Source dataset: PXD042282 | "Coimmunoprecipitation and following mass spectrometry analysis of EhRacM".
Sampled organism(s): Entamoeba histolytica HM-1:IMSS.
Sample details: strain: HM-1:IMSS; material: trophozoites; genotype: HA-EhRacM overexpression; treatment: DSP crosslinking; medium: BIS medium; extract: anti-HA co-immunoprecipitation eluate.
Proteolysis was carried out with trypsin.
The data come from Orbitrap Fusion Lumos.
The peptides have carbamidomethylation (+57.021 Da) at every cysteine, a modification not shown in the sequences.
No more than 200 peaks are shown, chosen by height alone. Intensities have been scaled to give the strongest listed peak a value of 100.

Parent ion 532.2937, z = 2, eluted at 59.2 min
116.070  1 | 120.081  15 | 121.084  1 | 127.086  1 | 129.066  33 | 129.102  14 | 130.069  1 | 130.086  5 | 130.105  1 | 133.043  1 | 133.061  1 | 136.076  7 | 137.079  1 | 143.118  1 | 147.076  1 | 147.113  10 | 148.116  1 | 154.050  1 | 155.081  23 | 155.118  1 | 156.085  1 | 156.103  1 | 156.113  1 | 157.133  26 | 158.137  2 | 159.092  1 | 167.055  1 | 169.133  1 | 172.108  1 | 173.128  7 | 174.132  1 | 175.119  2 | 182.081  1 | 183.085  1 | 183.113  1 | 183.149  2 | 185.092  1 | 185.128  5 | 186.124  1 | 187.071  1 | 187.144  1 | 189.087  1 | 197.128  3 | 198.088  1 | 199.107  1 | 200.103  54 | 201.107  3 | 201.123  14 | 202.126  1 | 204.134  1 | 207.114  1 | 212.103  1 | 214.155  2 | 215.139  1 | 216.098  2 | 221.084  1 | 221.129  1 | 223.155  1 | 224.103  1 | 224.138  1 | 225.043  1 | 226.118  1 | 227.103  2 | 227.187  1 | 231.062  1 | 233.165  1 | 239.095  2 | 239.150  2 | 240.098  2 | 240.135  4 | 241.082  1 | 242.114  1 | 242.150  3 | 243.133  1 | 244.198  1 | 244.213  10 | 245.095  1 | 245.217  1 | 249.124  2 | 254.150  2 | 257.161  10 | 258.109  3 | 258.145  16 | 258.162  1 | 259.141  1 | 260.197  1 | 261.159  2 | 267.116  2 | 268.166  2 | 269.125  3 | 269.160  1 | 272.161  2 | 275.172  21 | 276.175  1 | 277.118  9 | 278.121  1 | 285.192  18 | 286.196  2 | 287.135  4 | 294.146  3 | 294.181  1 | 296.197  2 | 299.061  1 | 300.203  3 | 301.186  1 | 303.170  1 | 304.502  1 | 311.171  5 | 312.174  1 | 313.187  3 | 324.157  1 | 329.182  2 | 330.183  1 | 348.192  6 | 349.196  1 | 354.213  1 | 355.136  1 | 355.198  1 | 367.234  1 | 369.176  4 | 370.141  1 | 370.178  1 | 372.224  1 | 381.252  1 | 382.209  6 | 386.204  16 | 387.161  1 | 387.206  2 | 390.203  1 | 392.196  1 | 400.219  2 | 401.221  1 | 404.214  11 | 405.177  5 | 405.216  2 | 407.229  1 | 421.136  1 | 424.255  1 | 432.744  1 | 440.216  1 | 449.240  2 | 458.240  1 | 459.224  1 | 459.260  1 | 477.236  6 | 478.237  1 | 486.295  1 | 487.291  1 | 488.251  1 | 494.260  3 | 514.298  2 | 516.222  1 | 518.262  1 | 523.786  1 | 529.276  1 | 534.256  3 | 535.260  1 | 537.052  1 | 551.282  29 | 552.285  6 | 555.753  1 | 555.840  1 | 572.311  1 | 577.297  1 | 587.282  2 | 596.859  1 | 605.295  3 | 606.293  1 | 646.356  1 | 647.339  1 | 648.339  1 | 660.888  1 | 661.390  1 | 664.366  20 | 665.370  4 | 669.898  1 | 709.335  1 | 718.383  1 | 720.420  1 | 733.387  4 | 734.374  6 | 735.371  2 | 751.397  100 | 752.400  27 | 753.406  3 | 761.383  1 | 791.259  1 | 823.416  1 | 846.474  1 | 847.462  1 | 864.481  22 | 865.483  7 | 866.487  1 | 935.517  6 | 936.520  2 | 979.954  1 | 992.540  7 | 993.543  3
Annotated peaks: 751.397 -> y6; 200.103 -> b3; 129.066 -> b2; 551.282 -> y4; 752.400 -> y6 iso1; 157.133 -> int AI-CO; 864.481 -> y7; 275.172 -> y2; 664.366 -> y5; 285.192 -> a4; 386.204 -> y3-H2O; 258.145 -> y2-NH3; 120.081 -> imm(F); 129.102 -> y1-H2O; 201.123 -> int IS; 404.214 -> y3; 147.113 -> y1; 257.161 -> y2-H2O; 277.118 -> int FE; 992.540 -> y9; 865.483 -> y7 iso1; 173.128 -> int IS-CO; 552.285 -> y4 iso1; 348.192 -> int SLF; 477.236 -> int SLFE; 734.374 -> y6-NH3; 382.209 -> b5-H2O; 935.517 -> y8; 405.177 -> int FEQ; 185.128 -> int AI; 130.086 -> y1-NH3; 665.370 -> y5 iso1; 733.387 -> y6-H2O; 993.543 -> y9 iso1; 313.187 -> b4; 242.150 -> int GAI; 258.109 -> int EQ; 753.406 -> y6 iso2; 534.256 -> y4-NH3; 201.107 -> b3 iso1; 249.124 -> int FE-CO; 240.098 -> int EQ-H2O; 261.159 -> int LF; 400.219 -> b5; 272.161 -> int AIS; 387.206 -> y3-H2O iso1; 158.137 -> int AI-CO iso1; 329.182 -> int GAIS; 405.216 -> y3 iso1; 286.196 -> a4 iso1; 254.150 -> int AIS-H2O; 936.520 -> y8 iso1; 735.371 -> y6-NH3 iso1; 390.203 -> int LFE; 276.175 -> y2 iso1; 478.237 -> int SLFE iso1; 121.084 -> imm(F) iso1; 130.069 -> b2 iso1; 183.113 -> int IS-H2O; 233.165 -> int LF-CO; 847.462 -> y7-NH3; 866.487 -> y7 iso2; 372.224 -> a5; 349.196 -> int SLF iso1; 330.183 -> int SLF-H2O; 172.108 -> a3; 401.221 -> b5 iso1; 202.126 -> int IS iso1; 647.339 -> y5-NH3; 148.116 -> y1 iso1; 518.262 -> int LFEQ; 846.474 -> y7-H2O; 535.260 -> y4-NH3 iso1; 130.105 -> y1-H2O iso1; 459.260 -> y8-H2O 2+; 278.121 -> int FE iso1; 432.744 -> y7 2+; 648.339 -> y5-NH3 iso1; 646.356 -> y5-H2O; 174.132 -> int IS-CO iso1; 258.162 -> y2-H2O iso1
Matches: {"AGAISLFEQK": 0.99}
Modifications: none
Mass error: +1.8 ppm
Intensity explained: 78%
Cleavages seen: 9 of 9
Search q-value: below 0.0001
Protein: 4Fe-4S ferredoxin-type domain-containing protein (EHI_154450, B1N5A6)
Residues: 55-64
Taxon: Entamoeba histolytica